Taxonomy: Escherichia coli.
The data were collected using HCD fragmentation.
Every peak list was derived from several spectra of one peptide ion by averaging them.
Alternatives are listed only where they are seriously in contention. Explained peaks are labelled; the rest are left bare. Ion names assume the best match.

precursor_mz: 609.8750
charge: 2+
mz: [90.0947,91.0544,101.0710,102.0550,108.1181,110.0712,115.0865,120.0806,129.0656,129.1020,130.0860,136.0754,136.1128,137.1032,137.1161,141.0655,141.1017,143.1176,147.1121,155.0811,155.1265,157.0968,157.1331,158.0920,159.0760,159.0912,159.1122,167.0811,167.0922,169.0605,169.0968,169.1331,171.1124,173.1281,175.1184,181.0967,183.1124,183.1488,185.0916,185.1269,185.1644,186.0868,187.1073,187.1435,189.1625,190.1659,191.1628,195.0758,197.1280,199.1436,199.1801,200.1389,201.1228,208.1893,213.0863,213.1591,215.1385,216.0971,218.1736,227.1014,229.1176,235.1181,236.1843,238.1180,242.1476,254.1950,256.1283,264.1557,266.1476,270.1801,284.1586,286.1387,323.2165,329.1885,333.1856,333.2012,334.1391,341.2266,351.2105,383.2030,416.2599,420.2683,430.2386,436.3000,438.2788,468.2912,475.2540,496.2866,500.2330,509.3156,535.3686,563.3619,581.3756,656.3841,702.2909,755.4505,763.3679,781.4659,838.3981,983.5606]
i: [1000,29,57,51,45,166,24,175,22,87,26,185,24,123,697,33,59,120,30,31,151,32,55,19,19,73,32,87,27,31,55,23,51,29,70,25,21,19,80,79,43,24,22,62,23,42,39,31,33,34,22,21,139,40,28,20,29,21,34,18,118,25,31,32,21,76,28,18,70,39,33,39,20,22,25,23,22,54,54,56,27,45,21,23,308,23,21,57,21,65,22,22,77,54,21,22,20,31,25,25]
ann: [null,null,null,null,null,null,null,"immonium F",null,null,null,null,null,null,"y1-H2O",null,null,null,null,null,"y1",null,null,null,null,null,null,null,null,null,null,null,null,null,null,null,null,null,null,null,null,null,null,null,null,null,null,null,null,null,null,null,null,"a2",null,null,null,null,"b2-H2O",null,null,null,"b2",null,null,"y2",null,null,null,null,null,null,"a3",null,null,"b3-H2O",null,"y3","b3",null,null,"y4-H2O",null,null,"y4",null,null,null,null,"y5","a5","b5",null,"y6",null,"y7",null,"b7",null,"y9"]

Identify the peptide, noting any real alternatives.
K(+8)VDLVFAPSVK(+8)
Assignment confidence: 99%

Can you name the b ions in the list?
b2, b3, b5 and b7.

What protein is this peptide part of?
Pantothenate synthetase (panC, P31663), residues 86 to 96.